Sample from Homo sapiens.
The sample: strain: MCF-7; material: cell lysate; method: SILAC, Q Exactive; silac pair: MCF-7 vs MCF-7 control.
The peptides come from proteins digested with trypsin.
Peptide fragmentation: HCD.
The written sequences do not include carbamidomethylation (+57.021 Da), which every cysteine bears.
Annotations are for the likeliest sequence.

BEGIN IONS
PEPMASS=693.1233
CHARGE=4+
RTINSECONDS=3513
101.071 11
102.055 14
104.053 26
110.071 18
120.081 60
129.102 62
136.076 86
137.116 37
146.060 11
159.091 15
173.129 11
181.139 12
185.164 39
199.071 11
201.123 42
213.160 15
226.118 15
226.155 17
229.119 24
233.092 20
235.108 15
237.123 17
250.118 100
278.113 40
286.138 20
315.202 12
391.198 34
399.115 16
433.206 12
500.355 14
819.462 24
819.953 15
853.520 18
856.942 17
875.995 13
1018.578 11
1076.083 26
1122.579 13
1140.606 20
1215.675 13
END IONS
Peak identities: 101.071 = immonium Q | 102.055 = immonium E | 120.081 = immonium F | 129.102 = y1-H2O | 136.076 = immonium Y | 185.164 = int(IV-CO) | 201.123 = int(VE-CO) | 213.160 = int(IV) | 226.118 = int(PQ) | 226.155 = int(PK) | 229.119 = int(VE) | 250.118 = a2 | 278.113 = b2 | 286.138 = int(GDI) | 391.198 = b3 | 500.355 = y4 | 819.462 = y13^2 | 853.520 = y7 | 875.995 = y14^2 | 1018.578 = y17^2 | 1076.083 = y18^2 | 1140.606 = y19^2 | 1215.675 = y10
Shortlist:
#1 NYIVEDGDIIFFKFNTPQQPKKK 90%
Formula: C130H197N31O36
Calculated monoisotopic mass: 2768.4538 Da
Mass error: +3.7 ppm
Bond coverage: 10 of 22
Protein match: Obg-like ATPase 1 (OLA1, Q9NTK5)
Location: 374-396
Order taken from the database: N1-Y2, G7-I9, F11-K13, F14-T16, P17-Q19, P20-K23